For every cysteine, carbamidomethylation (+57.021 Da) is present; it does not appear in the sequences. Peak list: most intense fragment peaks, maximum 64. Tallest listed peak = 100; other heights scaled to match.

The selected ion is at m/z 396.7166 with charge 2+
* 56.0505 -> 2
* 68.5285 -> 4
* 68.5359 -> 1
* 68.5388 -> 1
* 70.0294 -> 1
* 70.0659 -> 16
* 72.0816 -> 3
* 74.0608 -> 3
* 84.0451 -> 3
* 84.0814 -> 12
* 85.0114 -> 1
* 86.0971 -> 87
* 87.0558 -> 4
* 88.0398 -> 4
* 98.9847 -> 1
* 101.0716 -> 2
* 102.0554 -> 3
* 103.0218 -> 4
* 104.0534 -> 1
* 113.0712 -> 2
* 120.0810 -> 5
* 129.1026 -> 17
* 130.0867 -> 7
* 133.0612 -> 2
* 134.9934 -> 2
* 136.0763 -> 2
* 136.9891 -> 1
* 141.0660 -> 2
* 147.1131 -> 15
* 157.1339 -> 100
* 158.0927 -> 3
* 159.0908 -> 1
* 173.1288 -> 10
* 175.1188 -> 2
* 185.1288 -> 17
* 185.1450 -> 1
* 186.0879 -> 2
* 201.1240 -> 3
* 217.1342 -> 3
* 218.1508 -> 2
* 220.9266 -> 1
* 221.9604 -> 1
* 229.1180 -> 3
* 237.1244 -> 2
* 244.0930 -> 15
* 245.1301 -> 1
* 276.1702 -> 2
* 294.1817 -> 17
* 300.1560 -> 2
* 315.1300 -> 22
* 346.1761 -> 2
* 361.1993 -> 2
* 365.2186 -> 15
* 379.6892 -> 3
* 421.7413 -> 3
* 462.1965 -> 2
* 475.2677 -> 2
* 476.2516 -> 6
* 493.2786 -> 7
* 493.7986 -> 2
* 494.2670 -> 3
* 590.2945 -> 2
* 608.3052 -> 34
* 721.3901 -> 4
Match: ALDQAFK
Conf.: 0.99
Calculated monoisotopic mass: 791.4178 Da
Error: +1.1 ppm
Backbone bonds with an ion: 6 of 6
Organism: Staphylococcus aureus
Measured neutral mass: 791.419 Da
Order not shown by the fragments: none
Labelled peaks: y1 147.1131; y2 294.1817; y3 365.2186; y4 493.2786; y5 608.3052; y6 721.3901; y6^2 361.1993; b2 185.1288; b3 300.1560; y1-H2O 129.1026; y1-NH3 130.0867; y2-H2O 276.1702; y4-H2O 475.2677; y4-NH3 476.2516; y5-H2O 590.2945; a2 157.1339; internal LD-CO 201.1240; internal LD 229.1180; internal DQ 244.0930; internal DQA 315.1300; internal DQAF 462.1965; imm(Q-NH3) 84.0451; imm(K-NH3) 84.0814; imm(L/I) 86.0971; imm(D) 88.0398; imm(Q) 101.0716; imm(F) 120.0810

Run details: The sample was obtained from Staphylococcus aureus. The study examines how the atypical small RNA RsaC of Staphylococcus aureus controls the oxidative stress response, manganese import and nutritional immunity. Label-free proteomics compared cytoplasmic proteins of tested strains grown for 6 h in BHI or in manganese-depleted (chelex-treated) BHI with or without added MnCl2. Sample details: material: cytoplasmic proteins; method: label-free nanoLC-MS/MS. Proteins were proteolysed with trypsin.